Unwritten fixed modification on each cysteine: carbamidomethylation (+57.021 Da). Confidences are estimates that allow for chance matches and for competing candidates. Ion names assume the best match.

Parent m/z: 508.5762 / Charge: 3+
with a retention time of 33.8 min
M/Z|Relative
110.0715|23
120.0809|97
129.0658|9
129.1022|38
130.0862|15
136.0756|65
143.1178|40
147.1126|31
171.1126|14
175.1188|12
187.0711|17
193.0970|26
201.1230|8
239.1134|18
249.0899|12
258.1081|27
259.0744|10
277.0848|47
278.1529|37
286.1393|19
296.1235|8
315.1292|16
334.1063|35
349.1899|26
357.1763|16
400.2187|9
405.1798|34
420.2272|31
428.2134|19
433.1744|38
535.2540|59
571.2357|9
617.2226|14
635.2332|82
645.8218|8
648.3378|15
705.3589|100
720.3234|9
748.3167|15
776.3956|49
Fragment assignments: y1 at 147.11 | y2 at 278.15 | y3 at 349.19 | y4 at 420.23 | y5 at 535.25 | y6 at 648.34 | y7 at 705.36 | y8 at 776.40 | b2 at 277.08 | b3 at 334.11 | b4 at 433.17 | b6 at 635.23 | b7 at 748.32 | y1-H2O at 129.10 | y1-NH3 at 130.09 | b2-H2O at 259.07 | b6-CH4SO at 571.24 | b6-H2O at 617.22 | a2 at 249.09 | a4 at 405.18 | a7 at 720.32 | int. AG at 129.07 | int. GI-CO at 143.12 | int. GI at 171.11 | int. EG at 187.07 | int. DAA at 258.11 | int. EGV at 286.14 | int. DIAG at 357.18
Top candidate: M[Oxidation]EGVSDIAGIDAAMK (confident)
Modified residues: oxidation on M1 | Formula: C62H106N16O24S2 | Theoretical neutral mass: 1522.7007 Da | Share of listed intensity explained: 73% | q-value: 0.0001 | Observed mass: 1522.707 Da

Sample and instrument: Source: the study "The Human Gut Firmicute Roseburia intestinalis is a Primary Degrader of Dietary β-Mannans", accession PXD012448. Derived from Roseburia intestinalis L1-82. Sample details: strain: L1-82; genome: PRJNA30005; medium: YCFA with 0.5% glucose; time: mid-exponential phase. Protein digestion was performed with trypsin. Mass spectrometer: Q Exactive. Fragmentation method: HCD.